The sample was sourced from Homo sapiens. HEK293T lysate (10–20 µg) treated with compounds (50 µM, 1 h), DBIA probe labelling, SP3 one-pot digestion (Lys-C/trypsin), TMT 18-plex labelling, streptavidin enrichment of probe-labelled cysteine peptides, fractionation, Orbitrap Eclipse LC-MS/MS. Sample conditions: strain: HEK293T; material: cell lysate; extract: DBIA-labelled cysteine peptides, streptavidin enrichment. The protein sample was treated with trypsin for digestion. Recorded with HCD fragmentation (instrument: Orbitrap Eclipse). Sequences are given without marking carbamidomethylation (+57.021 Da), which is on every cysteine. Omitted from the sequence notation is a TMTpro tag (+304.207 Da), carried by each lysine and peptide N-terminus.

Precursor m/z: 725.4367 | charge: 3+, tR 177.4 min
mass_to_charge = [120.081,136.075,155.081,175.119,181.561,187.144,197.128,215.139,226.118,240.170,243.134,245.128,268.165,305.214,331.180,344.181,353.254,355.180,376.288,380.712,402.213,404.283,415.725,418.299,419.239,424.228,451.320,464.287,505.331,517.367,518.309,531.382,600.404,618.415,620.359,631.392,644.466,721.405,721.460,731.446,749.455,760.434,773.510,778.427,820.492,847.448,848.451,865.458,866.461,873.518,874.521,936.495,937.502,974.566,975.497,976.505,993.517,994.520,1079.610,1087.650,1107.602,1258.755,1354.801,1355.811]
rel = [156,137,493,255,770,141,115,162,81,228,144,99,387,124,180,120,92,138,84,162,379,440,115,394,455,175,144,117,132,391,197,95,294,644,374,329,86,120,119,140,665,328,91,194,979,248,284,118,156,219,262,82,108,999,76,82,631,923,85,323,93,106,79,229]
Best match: VLTMAPGLITLEIVPFR (very strong, 99%)
Mods: only the fixed ones
Molecular formula: C96[13C]7H173N21[15N]2O25S
Bond coverage: 13 of 16
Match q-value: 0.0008
Species: Homo sapiens
Fragment assignments: 175.119 y1 | 419.239 y3 | 518.309 y4 | 631.392 y5 | 760.434 y6 | 873.518 y7 | 1354.801 y12 | 404.283 b1 | 517.367 b2 | 618.415 b3 | 749.455 b4 | 820.492 b5 | 974.566 b7 | 1087.650 b8 | 402.213 y3-NH3 | 600.404 b3-H2O | 731.446 b4-H2O | 376.288 a1 | 721.460 a4 | 155.081 internal PG | 187.144 internal LT-CO | 197.128 internal VP | 215.139 internal LT | 226.118 internal APG | 243.134 internal LE | 245.128 internal PF | 268.165 internal PGL | 344.181 internal TLE | 120.081 immonium F | 305.214 tag ion